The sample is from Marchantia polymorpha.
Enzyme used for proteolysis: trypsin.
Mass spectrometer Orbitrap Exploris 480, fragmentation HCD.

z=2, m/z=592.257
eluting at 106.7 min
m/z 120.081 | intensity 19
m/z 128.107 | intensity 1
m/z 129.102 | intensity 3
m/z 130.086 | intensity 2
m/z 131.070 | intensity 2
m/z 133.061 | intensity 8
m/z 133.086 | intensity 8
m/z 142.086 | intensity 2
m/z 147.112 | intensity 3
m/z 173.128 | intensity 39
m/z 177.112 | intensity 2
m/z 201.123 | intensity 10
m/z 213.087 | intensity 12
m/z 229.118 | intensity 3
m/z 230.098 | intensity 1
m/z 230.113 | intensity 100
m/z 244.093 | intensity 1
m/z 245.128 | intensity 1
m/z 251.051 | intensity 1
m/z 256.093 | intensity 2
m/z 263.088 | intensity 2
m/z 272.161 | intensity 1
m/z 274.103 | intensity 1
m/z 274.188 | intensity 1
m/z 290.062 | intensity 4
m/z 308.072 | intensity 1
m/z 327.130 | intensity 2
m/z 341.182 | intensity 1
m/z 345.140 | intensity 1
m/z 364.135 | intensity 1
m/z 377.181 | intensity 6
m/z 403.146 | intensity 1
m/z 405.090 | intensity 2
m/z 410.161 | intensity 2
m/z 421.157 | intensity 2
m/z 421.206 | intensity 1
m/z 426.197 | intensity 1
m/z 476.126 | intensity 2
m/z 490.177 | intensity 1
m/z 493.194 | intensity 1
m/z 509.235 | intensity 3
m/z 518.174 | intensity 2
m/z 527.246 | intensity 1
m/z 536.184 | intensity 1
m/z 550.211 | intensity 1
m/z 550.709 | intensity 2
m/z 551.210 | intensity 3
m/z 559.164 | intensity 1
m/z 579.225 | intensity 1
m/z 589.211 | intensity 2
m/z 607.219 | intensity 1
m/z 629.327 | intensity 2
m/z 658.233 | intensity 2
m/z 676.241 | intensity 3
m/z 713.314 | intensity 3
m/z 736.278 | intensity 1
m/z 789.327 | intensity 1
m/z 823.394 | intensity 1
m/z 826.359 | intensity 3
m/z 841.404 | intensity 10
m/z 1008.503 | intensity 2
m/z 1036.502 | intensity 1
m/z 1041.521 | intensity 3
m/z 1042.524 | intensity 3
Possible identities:
1) TVADGTC[Methylthio]LFPN - 0.99
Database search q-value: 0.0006 | From protein: Photosystem I reaction center subunit N, chloroplastic (AXG93_2779s1190, A0A176W4N1) | Measured neutral mass: 1182.499 Da | Specificity: one end was not made by the enzyme | Residues the ladder does not order: T1-V2, D4-L8
Ions assigned:
133.061	y1
230.113	y2
377.181	y3
201.123	b2
272.161	b3
213.087	y2-NH3
426.197	b5-H2O
527.246	b6-H2O
676.241	b7-H2O
789.327	b8-H2O
173.128	a2
244.093	internal ADG
245.128	internal FP
251.051	internal TC[Methylthio]
256.093	internal DGT-H2O
263.088	internal C[Methylthio]L
274.103	internal DGT
290.062	internal GTC[Methylthio]-H2O
308.072	internal GTC[Methylthio]
345.140	internal ADGT
364.135	internal TC[Methylthio]L
421.157	internal GTC[Methylthio]L
120.081	imm. F